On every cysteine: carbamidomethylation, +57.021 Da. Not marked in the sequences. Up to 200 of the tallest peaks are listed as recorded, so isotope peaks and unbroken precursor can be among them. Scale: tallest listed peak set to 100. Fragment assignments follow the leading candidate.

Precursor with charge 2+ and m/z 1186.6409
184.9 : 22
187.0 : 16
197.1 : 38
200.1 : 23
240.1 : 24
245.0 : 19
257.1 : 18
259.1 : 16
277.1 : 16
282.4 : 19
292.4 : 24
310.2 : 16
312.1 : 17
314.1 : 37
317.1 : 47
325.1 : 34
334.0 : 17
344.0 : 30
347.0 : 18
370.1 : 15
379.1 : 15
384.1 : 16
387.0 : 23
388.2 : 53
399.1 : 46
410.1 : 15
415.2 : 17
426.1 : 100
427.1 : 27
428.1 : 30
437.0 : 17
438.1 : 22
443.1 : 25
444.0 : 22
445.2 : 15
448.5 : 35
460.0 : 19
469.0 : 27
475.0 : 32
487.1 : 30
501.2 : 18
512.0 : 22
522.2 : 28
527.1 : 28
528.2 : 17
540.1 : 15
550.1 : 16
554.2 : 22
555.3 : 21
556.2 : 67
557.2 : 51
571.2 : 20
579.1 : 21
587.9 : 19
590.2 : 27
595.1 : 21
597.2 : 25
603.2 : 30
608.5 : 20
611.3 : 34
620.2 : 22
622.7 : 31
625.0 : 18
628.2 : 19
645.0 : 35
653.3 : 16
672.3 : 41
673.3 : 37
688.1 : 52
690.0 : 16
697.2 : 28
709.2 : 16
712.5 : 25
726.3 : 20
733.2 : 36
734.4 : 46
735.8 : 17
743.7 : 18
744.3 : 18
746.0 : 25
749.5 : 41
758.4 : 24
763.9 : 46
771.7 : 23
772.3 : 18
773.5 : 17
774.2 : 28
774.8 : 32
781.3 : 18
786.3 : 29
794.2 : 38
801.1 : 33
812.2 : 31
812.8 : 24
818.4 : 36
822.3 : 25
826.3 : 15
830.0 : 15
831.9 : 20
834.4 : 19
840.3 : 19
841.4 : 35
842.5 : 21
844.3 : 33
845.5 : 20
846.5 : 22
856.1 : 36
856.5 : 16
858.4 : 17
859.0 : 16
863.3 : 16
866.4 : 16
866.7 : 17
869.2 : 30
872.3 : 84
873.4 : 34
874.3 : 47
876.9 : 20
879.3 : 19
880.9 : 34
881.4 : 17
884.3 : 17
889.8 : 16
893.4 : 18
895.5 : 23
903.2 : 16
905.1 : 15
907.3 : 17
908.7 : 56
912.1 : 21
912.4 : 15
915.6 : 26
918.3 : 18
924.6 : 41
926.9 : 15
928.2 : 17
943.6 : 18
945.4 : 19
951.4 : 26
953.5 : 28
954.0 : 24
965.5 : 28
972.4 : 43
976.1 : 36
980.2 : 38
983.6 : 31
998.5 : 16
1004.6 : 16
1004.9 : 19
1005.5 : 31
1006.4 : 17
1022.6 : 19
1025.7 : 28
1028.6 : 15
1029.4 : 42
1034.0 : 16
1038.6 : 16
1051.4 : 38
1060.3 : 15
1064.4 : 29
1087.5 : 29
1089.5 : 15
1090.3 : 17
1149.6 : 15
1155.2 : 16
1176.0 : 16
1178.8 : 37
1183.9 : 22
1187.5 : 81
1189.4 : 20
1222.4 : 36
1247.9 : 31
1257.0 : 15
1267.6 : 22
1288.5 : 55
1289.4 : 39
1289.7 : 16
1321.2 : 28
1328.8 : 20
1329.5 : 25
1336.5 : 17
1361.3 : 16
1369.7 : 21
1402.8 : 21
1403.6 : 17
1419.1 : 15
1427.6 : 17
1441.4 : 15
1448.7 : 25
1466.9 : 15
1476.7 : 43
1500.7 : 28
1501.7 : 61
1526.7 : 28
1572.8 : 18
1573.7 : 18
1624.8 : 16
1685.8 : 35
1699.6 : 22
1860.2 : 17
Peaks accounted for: 317.1 is y3; 388.2 is y4; 733.2 is y7; 945.4 is y9; 1288.5 is y13; 645.0 is y13++; 1500.7 is y15; 200.1 is b2; 688.1 is b6; 872.3 is b8; 1427.6 is b14; 1526.7 is b15; 370.1 is y4-H2O; 314.1 is b3-NH3; 426.1 is b4-H2O; 556.2 is b5-NH3; 953.5 is b9-H2O; 873.4 is b8 M+1; 1289.4 is y13 M+1
Candidate: KAMLEDIAVLTGGQVITEDAGLK [good, 90%]
Modifications: none
Molecular formula: C103H178N26O35S
Calculated mass: 2371.2669 Da
Precursor mass error: +0.2 ppm
Bond coverage: 9 of 22
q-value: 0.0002
Protein match: Chaperonin GroEL 2 (groEL2, Q10WQ4)
Protein positions: 285-307
Taxon: Trichodesmium erythraeum
Residues whose order the peaks leave open: K1-A2, M3-D6, I7-A8, V9-L10, T11-Q14, T17-D19, G21-K23

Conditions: The specimen is from Trichodesmium erythraeum IMS101. Sample conditions: strain: IMS101. The protease used was trypsin. Instrument = Orbitrap Fusion. Fragment tolerance: 0.5 m/z.